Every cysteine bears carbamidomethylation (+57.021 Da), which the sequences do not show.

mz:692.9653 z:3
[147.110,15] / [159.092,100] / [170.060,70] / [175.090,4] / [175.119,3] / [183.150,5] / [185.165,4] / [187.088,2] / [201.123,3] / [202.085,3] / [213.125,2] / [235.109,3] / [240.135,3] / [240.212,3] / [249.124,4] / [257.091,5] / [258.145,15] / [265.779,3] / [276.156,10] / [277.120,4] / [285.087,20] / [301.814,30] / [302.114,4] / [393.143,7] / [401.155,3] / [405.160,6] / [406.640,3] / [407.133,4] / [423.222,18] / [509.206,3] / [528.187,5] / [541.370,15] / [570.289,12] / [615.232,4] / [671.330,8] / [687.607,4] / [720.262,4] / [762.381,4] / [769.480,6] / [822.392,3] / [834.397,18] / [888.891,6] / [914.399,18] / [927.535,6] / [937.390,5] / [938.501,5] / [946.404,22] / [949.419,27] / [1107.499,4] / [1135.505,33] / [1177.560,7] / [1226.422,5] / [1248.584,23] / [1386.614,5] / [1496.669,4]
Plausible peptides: {"WDDM[+15.9949]QHLWDYTFFEK": 0.99}
Chemical formula: C98H125N21O28S; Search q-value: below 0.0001; Protein match: Actin-related protein 2 (SMACR_06923, A0A8S8ZVW7); Location: 86-100; Neutral mass: 2075.874 Da; Residues whose order the peaks leave open: W1-D2, D3-H6
Identified fragments: 147.11: y1, 276.16: y2, 423.22: y3, 570.29: y4, 671.33: y5, 834.40: y6, 949.42: y7, 1135.51: y8, 1248.58: y9, 302.11: b2, 258.15: y2-H2O, 1496.67: y11-NH3, 937.39: y14-NH3(2+), 406.64: b6-NH3(2+), 249.12: int TF, 528.19: int DM[+15.9949]QH, 159.09: imm W

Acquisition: Sample source (organism): Sordaria macrospora. Experimental condition: strain: R19027 (wild type); genotype: wild type; genome: PRJNA391581; material: mycelium; time: 7 days; medium: BMM liquid medium; method: trypsin digestion, pH 8. Peptides were generated by digestion with trypsin.